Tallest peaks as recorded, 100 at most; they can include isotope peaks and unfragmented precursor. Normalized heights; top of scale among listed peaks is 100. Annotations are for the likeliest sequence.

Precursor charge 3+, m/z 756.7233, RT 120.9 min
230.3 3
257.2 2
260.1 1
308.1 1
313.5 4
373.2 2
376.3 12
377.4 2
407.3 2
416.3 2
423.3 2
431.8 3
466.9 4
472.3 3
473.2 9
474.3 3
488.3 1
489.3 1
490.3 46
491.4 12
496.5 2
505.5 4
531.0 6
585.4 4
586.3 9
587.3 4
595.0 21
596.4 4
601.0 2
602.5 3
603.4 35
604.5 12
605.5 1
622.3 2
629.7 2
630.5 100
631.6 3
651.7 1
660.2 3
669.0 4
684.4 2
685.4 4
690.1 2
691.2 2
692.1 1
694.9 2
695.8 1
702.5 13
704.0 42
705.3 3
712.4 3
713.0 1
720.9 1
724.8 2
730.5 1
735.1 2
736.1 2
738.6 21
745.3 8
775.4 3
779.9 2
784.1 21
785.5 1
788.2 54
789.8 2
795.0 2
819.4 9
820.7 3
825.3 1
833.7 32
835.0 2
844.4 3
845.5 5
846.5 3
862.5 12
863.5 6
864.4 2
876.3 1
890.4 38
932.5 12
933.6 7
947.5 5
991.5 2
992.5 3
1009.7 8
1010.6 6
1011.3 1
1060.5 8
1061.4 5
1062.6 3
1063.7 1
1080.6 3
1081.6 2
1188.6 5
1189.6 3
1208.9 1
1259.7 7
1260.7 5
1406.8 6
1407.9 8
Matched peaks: 376.3 = y1, 377.4 = y1 M+1, 431.8 = y5 2+, 472.3 = y2-H2O, 473.2 = y2-NH3, 474.3 = y2-NH3 M+1, 490.3 = y2, 491.4 = y2 M+1, 505.5 = y6 2+, 531.0 = b7 2+, 585.4 = y3-H2O, 595.0 = b8 2+, 603.4 = y3, 604.5 = y3 M+1, 630.5 = b9 2+, 669.0 = y9 2+, 702.5 = y4, 704.0 = b10 2+, 784.1 = b11 2+, 819.4 = b5, 833.7 = b12 2+, 845.5 = y5-NH3, 846.5 = y5-NH3 M+1, 862.5 = y5, 863.5 = y5 M+1, 890.4 = b13 2+, 932.5 = b6, 933.6 = b6 M+1, 1009.7 = y6, 1010.6 = y6 M+1, 1060.5 = b7, 1061.4 = b7 M+1, 1080.6 = y7, 1081.6 = y7 M+1, 1188.6 = b8, 1189.6 = b8 M+1, 1259.7 = b9, 1260.7 = b9 M+1, 1406.8 = b10
Ranked matches:
  [TMT6plex]-ADC[Carbamidomethyl]DQIQQAFC[Carbamidomethyl]VINK[TMT6plex] (almost certain, 99%)
Share of listed intensity explained: 71%
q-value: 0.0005
Neutral mass: 2267.148 Da
Peptide ends: one end was not made by the enzyme
Order not fixed by the main ion series: A1-Q5

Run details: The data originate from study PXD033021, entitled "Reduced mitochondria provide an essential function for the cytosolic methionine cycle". The sample was sourced from Paratrimastix pyriformis. Sample conditions: material: cells; tmt channels: differential centrifugation subcellular fractions (LOPIT). The peptides come from proteins digested with trypsin. The spectra come from Orbitrap Fusion, and fragmentation was by CID. The fragment scans are low resolution (about ±0.5 m/z).